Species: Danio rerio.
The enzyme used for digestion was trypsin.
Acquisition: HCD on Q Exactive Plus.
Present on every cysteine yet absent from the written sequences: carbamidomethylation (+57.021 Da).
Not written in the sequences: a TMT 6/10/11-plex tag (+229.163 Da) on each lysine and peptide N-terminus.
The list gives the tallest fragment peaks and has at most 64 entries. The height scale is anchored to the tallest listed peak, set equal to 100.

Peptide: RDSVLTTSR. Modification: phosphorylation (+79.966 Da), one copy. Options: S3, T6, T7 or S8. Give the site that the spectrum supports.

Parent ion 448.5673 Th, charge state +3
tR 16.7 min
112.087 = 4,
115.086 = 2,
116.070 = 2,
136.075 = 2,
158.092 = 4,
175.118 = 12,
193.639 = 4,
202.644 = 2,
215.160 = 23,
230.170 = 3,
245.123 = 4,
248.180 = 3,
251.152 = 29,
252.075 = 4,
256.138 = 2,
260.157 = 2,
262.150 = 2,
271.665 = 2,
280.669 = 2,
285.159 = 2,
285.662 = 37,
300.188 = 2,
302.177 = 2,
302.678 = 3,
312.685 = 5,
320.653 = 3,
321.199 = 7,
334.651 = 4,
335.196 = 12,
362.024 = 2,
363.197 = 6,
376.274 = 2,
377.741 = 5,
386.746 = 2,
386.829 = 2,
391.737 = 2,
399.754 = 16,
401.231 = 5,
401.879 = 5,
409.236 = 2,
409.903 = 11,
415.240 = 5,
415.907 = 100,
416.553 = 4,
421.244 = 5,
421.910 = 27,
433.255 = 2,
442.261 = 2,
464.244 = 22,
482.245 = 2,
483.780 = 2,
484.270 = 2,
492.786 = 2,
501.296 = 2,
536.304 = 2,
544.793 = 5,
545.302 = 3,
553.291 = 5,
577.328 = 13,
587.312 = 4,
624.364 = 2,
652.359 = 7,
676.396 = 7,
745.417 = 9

Fits S3, not T6: y4 at 464.244, y5 at 577.328 and y6 at 676.396. y4 at 464.244, y5 at 577.328 and y6 at 676.396: consistent with S3, not with T7. On the basis of y4 at 464.244, y5 at 577.328 and y6 at 676.396, the site that fits is S3, not S8. The peptide is RDS[Phospho]VLTTSR; the site is S3.

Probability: 99%
Assignments: 112.087 immonium R-NH3 | 158.092 y1-NH3 | 175.118 y1 | 193.639 b1^2 | 230.170 cleaved tag | 245.123 y2-NH3 | 251.152 b2^2 | 262.150 y2 | 285.662 b3-H3PO4^2 | 334.651 b3^2 | 335.196 b4-H3PO4^2 | 363.197 y3 | 391.737 b5-H3PO4^2 | 415.907 precursor-H3PO4^3 | 442.261 b6-H3PO4^2 | 464.244 y4 | 482.245 b6-H2O^2 | 484.270 b2-NH3 | 492.786 b7-H3PO4^2 | 501.296 b2 | 536.304 b8-H3PO4^2 | 577.328 y5 | 676.396 y6 | 745.417 y7-H3PO4